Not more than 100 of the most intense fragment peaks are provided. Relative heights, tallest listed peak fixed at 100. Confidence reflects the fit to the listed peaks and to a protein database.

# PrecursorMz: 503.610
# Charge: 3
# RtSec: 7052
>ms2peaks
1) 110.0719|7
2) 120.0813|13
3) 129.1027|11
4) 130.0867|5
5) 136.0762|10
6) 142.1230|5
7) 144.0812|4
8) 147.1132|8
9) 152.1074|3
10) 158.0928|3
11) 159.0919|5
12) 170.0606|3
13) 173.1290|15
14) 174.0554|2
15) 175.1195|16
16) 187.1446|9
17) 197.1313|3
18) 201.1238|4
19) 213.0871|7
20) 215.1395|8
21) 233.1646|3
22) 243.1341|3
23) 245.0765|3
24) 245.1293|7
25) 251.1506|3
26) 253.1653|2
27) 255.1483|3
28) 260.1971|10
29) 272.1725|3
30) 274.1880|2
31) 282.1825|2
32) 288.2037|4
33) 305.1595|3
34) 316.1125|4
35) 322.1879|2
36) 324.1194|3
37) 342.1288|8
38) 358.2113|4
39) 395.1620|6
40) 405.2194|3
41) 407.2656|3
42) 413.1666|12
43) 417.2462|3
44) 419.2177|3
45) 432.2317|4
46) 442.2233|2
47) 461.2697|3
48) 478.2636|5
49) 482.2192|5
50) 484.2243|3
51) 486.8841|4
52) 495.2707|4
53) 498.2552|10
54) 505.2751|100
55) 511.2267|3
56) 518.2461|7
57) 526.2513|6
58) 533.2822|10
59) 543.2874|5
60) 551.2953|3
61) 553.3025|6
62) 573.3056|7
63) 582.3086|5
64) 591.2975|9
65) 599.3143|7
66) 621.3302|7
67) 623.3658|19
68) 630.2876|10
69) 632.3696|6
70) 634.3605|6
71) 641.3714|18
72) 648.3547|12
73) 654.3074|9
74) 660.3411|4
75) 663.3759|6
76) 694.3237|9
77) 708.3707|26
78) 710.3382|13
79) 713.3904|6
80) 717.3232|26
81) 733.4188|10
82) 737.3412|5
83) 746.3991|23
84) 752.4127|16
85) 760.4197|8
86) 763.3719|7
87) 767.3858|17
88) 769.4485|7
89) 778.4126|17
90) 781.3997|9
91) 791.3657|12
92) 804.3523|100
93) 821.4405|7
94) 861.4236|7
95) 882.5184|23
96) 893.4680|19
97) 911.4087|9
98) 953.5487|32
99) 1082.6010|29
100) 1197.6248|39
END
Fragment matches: [(147.11, "y1"), (260.20, "y2"), (407.27, "y3"), (641.37, "y5"), (882.52, "y7"), (953.55, "y8"), (1082.60, "y9"), (1197.62, "y10"), (599.31, "y10++"), (432.23, "y11+++"), (215.14, "b2"), (129.10, "y1-H2O"), (130.09, "y1-NH3"), (752.41, "y6-NH3"), (197.13, "b2-H2O"), (187.14, "a2"), (316.11, "internal DEA"), (324.12, "internal PDE-H2O"), (342.13, "internal PDE"), (358.21, "internal PFL"), (413.17, "internal PDEA"), (495.27, "internal HPFL"), (526.25, "internal PDEAL"), (654.31, "internal PDEALQ"), (110.07, "imm H"), (120.08, "imm F")]
Candidate: LTPDEALQHPFLK (prob. 99%)
Modifications: none | Elemental formula: C70H109N17O20 | Theoretical neutral mass: 1507.8035 Da | Intensity explained: 29% | Backbone bonds with an ion: 9 of 12

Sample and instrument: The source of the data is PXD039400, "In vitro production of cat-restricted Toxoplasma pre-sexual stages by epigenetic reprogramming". Organisms in this study: Homo sapiens and Toxoplasma gondii RH. Sample conditions: strain: RH AP2XII-1 mAID / AP2XI-2 mAID; material: infected human foreskin fibroblast cells; genotype: AP2XII-1 and AP2XI-2 conditional double knockdown (auxin-inducible degron); treatment: indole-3-acetic acid (AP2 depletion); time: 48 h; medium: DMEM with 10% fetal bovine serum. Digestion was done with trypsin. The instrument was Q Exactive HF.